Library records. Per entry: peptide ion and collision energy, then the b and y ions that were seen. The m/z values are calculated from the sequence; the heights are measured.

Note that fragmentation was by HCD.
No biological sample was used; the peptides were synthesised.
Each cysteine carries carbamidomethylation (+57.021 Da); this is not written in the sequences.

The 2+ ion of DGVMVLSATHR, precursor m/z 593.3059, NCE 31
173.06 [5%] "b2"
175.12 [100%] "y1"
272.12 [63%] "b3"
312.18 [5%] "y2"
342.69 [4%] "y6^2"
392.23 [1%] "y7^2"
403.16 [31%] "b4"
457.75 [6%] "y8^2"
484.26 [8%] "y4"
502.23 [8%] "b5"
535.79 [3%] "y10^2"
571.29 [49%] "y5"
684.38 [61%] "y6"
773.39 [1%] "b8"
783.45 [25%] "y7"
914.49 [53%] "y8"
1013.56 [3%] "y9"

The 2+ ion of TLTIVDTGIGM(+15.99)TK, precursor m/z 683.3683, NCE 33
147.11 [13%] "y1"
215.14 [100%] "b2"
248.16 [8%] "y2"
316.19 [47%] "b3"
395.20 [11%] "y3"
429.27 [7%] "b4"
452.22 [47%] "y4"
528.34 [3%] "b5"
565.30 [10%] "y5"
622.32 [32%] "y6"
723.37 [41%] "y7"
838.40 [86%] "y8"
937.47 [87%] "y9"
1050.55 [26%] "y10"
1151.60 [49%] "y11"

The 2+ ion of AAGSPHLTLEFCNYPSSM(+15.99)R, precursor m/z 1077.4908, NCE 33
143.08 [14%] "b2"
175.12 [48%] "y1"
200.10 [14%] "b3"
287.14 [20%] "b4"
322.15 [11%] "y2"
384.19 [15%] "b5"
521.25 [100%] "b6"
593.27 [39%] "y5"
634.33 [83%] "b7"
735.38 [41%] "b8"
848.46 [23%] "b9"
870.38 [12%] "y7"
977.51 [37%] "b10"

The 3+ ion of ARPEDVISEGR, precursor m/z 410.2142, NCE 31
175.12 [16%] "y1"
224.61 [3%] "y4^2"
227.62 [1%] "b4^2"
228.15 [6%] "b2"
232.14 [22%] "y2"
281.15 [3%] "y5^2"
285.14 [4%] "b5^2"
325.20 [1%] "b3"
334.67 [3%] "b6^2"
361.18 [13%] "y3"
388.20 [2%] "y7^2"
434.73 [1%] "b8^2"
448.22 [100%] "y4"
454.24 [3%] "b4"
499.25 [1%] "b9^2"
561.30 [24%] "y5"
569.27 [65%] "b5"
660.37 [1%] "y6"
668.34 [57%] "b6"
775.39 [1%] "y7"
781.42 [6%] "b7"

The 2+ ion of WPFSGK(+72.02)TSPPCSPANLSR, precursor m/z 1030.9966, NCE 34
175.12 [100%] "y1"
262.15 [13%] "y2"
284.14 [20%] "b2"
375.24 [12%] "y3"
431.21 [38%] "b3"
657.37 [23%] "y6"

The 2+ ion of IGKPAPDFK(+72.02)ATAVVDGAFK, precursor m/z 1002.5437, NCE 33
147.11 [54%] "y1"
171.11 [8%] "b2"
294.18 [72%] "y2"
299.21 [24%] "b3"
365.22 [13%] "y3"
396.26 [29%] "b4"
422.24 [100%] "y4"
467.30 [67%] "b5"
537.27 [50%] "y5"
636.34 [44%] "y6"
735.40 [41%] "y7"
769.40 [22%] "y14^2"
806.44 [29%] "y8"
826.45 [9%] "b8"
907.49 [37%] "y9"
978.53 [62%] "y10"
1178.64 [26%] "y11"
1325.71 [26%] "y12"
1537.79 [36%] "y14"
1608.83 [14%] "y15"
1705.88 [16%] "y16"